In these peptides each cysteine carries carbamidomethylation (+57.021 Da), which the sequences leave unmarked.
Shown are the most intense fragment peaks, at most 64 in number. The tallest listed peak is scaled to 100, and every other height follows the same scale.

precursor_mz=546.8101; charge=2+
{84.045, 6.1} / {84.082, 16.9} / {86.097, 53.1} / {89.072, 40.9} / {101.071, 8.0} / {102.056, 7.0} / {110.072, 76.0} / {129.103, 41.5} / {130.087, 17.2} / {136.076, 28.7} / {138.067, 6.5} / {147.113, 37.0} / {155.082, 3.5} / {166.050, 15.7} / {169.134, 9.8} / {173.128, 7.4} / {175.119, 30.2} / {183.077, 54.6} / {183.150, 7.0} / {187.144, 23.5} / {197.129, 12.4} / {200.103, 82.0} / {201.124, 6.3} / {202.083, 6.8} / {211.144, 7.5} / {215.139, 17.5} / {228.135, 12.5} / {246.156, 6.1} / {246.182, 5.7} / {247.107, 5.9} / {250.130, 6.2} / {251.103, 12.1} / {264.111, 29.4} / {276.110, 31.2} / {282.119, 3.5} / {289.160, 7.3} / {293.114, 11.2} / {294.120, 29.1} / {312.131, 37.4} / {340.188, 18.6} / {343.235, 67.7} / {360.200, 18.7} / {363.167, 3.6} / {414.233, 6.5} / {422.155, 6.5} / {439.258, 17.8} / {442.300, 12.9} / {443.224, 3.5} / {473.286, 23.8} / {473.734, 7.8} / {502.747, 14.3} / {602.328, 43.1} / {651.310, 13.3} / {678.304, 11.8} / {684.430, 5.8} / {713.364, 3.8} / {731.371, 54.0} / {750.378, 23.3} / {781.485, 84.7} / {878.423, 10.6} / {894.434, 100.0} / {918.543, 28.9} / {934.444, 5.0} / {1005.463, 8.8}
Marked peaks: E-H2O immonium at 84.045, K-NH3 immonium at 84.082, L/I immonium at 86.097, E immonium at 102.056, H immonium at 110.072, y1-H2O at 129.103, y1-NH3 at 130.087, y1 at 147.113, y2 at 246.182, b3-H2O at 294.120, b3 at 312.131, PIE internal at 340.188, y3 at 343.235, PIEV internal at 439.258, y4 at 442.300, b6 at 651.310, y6 at 684.430, b7 at 750.378, y7 at 781.485, y8 at 918.543
ID: SSHPIEVPVK
Certainty: 0.90
Other possibilities: nothing close
Mods: none | Elemental formula: C49H81N13O15 | Error: +7.4 ppm | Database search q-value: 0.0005 | Protein: Aminopeptidase (SMACR_00380, A0A8S8ZP02) | Position in protein: 476-485 | Species: Sordaria macrospora | Stretches of unproven order: I5-E6

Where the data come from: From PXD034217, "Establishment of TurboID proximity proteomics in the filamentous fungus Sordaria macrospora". Species: Sordaria macrospora. Sample conditions: material: mycelium; medium: Sordaria Westergaard's medium with 50 nM biotin and 40 mg/L arginine; time: 4 days growth; treatment: biotin boost 10 µM, 30 min; extract: biotin affinity purification (Strep-Tactin). Digestion enzyme: trypsin. Spectrometer: Q Exactive HF. Fragment peaks have been charge-reduced to 1+ wherever their charge could be determined.